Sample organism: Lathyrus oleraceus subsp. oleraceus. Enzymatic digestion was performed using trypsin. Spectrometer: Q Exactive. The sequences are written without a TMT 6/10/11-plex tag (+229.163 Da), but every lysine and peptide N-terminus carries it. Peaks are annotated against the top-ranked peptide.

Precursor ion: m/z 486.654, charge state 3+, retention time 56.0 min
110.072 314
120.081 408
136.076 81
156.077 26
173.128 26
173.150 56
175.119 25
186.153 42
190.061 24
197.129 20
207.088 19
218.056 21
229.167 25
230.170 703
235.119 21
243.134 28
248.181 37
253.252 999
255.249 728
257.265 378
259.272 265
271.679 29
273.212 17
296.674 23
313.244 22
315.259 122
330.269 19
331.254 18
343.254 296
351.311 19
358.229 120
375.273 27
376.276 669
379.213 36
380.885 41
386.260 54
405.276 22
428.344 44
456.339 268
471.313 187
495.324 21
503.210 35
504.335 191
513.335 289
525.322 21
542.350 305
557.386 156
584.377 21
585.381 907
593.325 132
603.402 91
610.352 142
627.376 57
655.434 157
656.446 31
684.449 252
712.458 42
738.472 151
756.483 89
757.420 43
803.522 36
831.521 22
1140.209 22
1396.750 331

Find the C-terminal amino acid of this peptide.
That is lysine (K).

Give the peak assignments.
y1 (376.28); y2 (504.34); y3 (603.40); y5 (803.52); b1 (358.23); b2 (471.31); b3 (542.35); b4 (655.43); b5 (756.48); b3-NH3 (525.32); b5-H2O (738.47); tag ion (230.17)

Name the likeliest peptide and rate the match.
QLALTVVQK 99%

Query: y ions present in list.
y1, y2, y3 and y5.